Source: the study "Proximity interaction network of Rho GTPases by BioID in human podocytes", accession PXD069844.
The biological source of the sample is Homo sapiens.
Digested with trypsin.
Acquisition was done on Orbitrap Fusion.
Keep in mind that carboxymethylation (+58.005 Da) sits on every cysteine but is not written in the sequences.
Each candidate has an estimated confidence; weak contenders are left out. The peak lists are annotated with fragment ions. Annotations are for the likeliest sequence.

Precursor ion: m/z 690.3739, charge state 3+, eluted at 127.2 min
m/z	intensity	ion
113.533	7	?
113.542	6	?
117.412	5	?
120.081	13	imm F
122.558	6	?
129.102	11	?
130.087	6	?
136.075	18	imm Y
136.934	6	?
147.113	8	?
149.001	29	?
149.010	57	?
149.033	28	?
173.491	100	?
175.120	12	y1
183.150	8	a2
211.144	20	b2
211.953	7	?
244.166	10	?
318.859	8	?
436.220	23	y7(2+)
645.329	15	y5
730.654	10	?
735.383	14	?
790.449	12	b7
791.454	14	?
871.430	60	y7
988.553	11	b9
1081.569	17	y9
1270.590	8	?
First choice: LPAYFVVPTPLPEENVQR - high, 90%
PTMs: none
Error: +0.3 ppm
Share of listed intensity explained: 38%
Bonds covered: 6 of 17
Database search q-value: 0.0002
Taxon: Homo sapiens
Order not fixed by the main ion series: L1-P2, A3-V7, P8-T9, P10-L11, P12-E13, E14-Q17